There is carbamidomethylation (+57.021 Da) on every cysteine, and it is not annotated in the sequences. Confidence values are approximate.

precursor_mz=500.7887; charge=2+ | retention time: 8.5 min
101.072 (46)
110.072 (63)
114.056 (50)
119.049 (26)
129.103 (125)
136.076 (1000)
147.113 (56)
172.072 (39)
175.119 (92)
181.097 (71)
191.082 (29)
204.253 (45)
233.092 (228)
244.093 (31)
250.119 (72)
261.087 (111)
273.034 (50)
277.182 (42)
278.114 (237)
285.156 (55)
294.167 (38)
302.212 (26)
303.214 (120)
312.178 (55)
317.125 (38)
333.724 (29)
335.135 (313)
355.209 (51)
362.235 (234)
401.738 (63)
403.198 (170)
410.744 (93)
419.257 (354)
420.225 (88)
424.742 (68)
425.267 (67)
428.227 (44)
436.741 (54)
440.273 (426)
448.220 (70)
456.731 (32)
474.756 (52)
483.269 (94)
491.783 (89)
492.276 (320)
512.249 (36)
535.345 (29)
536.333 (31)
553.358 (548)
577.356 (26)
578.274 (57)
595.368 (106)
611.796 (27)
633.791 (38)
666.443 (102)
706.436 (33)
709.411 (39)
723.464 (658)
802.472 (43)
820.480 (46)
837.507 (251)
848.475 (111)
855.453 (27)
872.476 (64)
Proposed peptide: YNGLIHRK, near certain, 99%
PTMs: none; Formula: C45H73N15O11; Calculated monoisotopic mass: 999.5614 Da; Share of listed intensity explained: 74%; Cleavages seen: 7 of 7; Stretches of unproven order: none
Annotated peaks: 110.07 imm H; 129.10 y1-H2O; 136.08 imm Y; 147.11 y1; 172.07 int NG; 250.12 a2; 261.09 b2-NH3; 277.18 y4++; 278.11 b2; 285.16 int NGL; 294.17 int HR; 303.21 y2; 317.13 b3-H2O; 333.72 y5++; 335.14 b3; 362.24 y6++; 410.74 y7-NH3++; 419.26 y7++; 420.23 a4; 440.27 y3; 448.22 b4; 491.78 prec-H2O++; 492.28 prec-NH3++; 535.35 y4-H2O; 536.33 y4-NH3; 553.36 y4; 666.44 y5; 706.44 y6-NH3; 723.46 y6; 820.48 y7-NH3; 837.51 y7

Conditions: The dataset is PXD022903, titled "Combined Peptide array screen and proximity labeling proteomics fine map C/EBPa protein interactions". Species: Homo sapiens. Experimental condition: strain: NB4; material: cells; genotype: BirA* ligase only (control); extract: neutravidin pulldown of biotinylated proteins; method: BioID, label-free DDA, Q Exactive HF-X. The proteins were cleaved with trypsin. Fragmented using HCD.